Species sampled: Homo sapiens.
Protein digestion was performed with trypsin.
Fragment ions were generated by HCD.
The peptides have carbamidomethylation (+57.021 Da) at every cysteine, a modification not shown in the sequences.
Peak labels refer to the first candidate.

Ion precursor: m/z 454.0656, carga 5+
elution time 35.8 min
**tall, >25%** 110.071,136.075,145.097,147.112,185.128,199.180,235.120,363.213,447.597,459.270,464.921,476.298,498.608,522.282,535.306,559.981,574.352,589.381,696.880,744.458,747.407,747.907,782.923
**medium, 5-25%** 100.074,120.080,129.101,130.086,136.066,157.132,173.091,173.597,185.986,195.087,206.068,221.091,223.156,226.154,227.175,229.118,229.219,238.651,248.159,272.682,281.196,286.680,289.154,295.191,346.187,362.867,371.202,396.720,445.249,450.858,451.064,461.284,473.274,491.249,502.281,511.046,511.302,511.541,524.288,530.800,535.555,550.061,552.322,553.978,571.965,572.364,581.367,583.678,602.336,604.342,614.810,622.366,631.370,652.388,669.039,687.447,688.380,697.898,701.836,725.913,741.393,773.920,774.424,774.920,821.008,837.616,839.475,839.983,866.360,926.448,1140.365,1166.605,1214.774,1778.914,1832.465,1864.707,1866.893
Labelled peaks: y1 at 147.112; y2 at 248.159; y4 at 491.249; y6 at 741.393; y6²⁺ at 371.202; y12²⁺ at 696.880; y12³⁺ at 464.921; y13²⁺ at 747.407; y13³⁺ at 498.608; y14²⁺ at 782.923; y14³⁺ at 522.282; y15²⁺ at 839.475; y15³⁺ at 559.981; b2 at 226.154; b3 at 363.213; b4 at 476.298; b4²⁺ at 238.651; b5 at 589.381; b5²⁺ at 295.191; y1-H2O at 129.101; y1-NH3 at 130.086; y3-NH3²⁺ at 173.091; y12-NH3²⁺ at 688.380; y14-H2O²⁺ at 773.920; y14-NH3²⁺ at 774.424; b3-NH3 at 346.187; b3-NH3²⁺ at 173.597; b4-NH3 at 459.270; b5-NH3 at 572.364; b5-NH3²⁺ at 286.680; internal IA-CO at 157.132; internal IA at 185.128; internal II-CO at 199.180; internal II at 227.175; internal ID at 229.118; internal PH at 235.120; internal PHII at 461.284; imm(H) at 110.071; y13²⁺ 13C at 747.907; y14-NH3²⁺ 13C at 774.920; y15²⁺ 13C at 839.983
Rank 1: KPHIIIATPGRLIDHLENTK - confident, 99%
Monoisotopic mass: 2265.2957 Da
Precursor error: -1.8 ppm
Bonds covered: 11 of 19